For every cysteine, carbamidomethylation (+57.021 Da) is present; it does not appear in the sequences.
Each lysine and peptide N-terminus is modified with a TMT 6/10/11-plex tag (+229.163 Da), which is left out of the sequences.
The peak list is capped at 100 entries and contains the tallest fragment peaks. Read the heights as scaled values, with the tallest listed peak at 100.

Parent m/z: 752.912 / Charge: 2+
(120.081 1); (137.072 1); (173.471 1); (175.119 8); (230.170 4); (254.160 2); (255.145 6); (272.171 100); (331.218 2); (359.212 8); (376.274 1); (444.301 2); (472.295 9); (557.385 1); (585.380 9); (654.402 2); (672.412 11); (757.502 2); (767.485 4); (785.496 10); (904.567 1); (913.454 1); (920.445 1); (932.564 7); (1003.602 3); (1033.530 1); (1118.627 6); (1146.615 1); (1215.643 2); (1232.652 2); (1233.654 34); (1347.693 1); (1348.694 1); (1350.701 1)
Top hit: EILSLFADDPR, probability 0.99
Modifications: only the fixed ones
From protein: Cysteine protease (CTHT_0048230, G0SAY4)
Precursor neutral mass: 1503.809 Da
Order not fixed by the main ion series: none
Assignments:
y1: 175.119
y2: 272.171
y8: 920.445
y9: 1033.530
y10: 1146.615
b1: 359.212
b2: 472.295
b3: 585.380
b4: 672.412
b5: 785.496
b6: 932.564
b7: 1003.602
b8: 1118.627
b9: 1233.654
y2-18: 254.160
y2-17: 255.145
b4-18: 654.402
b5-18: 767.485
b9-18: 1215.643
a1: 331.218
a2: 444.301
a3: 557.385
a5: 757.502
a6: 904.567
immonium F: 120.081
tag ion: 230.170

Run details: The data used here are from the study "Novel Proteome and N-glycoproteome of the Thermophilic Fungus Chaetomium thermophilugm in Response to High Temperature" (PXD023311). Sample species: Thermochaetoides thermophila. Recorded for this sample: strain: CGMCC 3.17990; material: mycelium; medium: CCM medium; time: 3 days growth; temperature: 30, 50 and 55 °C mixed in one TMT set; fraction: 1. The protein sample was treated with trypsin for digestion. Instrument: Q Exactive Plus (fragmentation by HCD).